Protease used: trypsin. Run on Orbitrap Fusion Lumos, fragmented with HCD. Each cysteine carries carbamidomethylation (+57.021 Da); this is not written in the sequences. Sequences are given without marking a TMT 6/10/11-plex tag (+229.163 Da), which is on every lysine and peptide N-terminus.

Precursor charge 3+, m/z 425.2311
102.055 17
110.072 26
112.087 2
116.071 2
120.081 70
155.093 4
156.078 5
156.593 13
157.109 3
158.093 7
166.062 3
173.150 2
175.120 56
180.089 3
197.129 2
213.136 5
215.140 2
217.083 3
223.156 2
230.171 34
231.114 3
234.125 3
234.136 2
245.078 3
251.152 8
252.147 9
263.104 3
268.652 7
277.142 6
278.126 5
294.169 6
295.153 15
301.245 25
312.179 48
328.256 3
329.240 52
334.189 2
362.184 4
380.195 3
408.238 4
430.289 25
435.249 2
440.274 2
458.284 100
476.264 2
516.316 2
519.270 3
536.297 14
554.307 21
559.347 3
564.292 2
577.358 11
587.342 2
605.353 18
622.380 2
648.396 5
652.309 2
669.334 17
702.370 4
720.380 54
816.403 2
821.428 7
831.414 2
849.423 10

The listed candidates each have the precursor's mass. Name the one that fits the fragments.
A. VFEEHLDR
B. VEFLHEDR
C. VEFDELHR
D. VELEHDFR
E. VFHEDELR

VEFDELHR, option C. For the b and y ions, the match counts are 4 for A, 6 for B, 12 for C, 4 for D and 2 for E.

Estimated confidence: 99%
Assignments: [(175.120, "y1"), (312.179, "y2"), (156.593, "y2²⁺"), (213.136, "y3²⁺"), (554.307, "y4"), (669.334, "y5"), (816.403, "y6"), (329.240, "b1"), (458.284, "b2"), (605.353, "b3"), (720.380, "b4"), (849.423, "b5"), (157.109, "y1-H2O"), (158.093, "y1-NH3"), (294.169, "y2-H2O"), (295.153, "y2-NH3"), (408.238, "y3-NH3"), (536.297, "y4-H2O"), (268.652, "y4-H2O²⁺"), (652.309, "y5-NH3"), (440.274, "b2-H2O"), (587.342, "b3-H2O"), (702.370, "b4-H2O"), (831.414, "b5-H2O"), (301.245, "a1"), (430.289, "a2"), (577.358, "a3"), (821.428, "a5"), (217.083, "int. DE-CO"), (223.156, "int. LH-CO"), (245.078, "int. DE"), (251.152, "int. LH"), (263.104, "int. FD"), (362.184, "int. ELH-H2O"), (380.195, "int. ELH"), (102.055, "immonium E"), (110.072, "immonium H"), (112.087, "immonium R-NH3"), (120.081, "immonium F"), (230.171, "cleaved tag")]